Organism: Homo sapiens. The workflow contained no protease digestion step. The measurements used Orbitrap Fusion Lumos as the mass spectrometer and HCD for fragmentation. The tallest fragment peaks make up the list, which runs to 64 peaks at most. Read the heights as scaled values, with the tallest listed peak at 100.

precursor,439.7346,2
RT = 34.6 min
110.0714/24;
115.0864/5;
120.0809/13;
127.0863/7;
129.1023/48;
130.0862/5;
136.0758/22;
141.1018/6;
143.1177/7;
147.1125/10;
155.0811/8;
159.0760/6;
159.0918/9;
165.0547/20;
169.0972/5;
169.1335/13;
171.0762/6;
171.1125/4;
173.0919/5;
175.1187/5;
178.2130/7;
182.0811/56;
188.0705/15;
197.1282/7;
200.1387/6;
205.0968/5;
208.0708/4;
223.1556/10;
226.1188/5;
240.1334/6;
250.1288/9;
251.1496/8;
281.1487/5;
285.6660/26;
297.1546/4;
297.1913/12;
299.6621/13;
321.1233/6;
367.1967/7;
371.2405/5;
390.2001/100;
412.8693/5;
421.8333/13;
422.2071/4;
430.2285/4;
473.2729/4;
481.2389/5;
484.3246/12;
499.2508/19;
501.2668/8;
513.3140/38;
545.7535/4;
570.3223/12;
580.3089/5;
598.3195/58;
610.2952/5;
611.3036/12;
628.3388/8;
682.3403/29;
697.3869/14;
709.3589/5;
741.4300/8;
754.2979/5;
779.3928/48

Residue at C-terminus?
It is tyrosine (Y).

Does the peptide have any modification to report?
No, none to report.

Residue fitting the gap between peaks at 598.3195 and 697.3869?
Taking the difference yields 99.0674, in agreement with valine (V), residue mass 99.0684.

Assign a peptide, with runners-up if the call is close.
VPAKSDVY
Probability correct: 98%

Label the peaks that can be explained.
y1+ 182.0811; y2+ 281.1487; y5+ 611.3036; y6+ 682.3403; y7+ 779.3928; y7++ 390.2001; b2+ 197.1282; b6+ 598.3195; b6++ 299.6621; b7+ 697.3869; b6-H2O+ 580.3089; a2+ 169.1335; a6+ 570.3223; internal-PA-CO 141.1018; internal-PA 169.0972; internal-AK 200.1387; internal-PAK 297.1913; internal-KSDV 430.2285; internal-PAKSD 499.2508; immonium Y 136.0758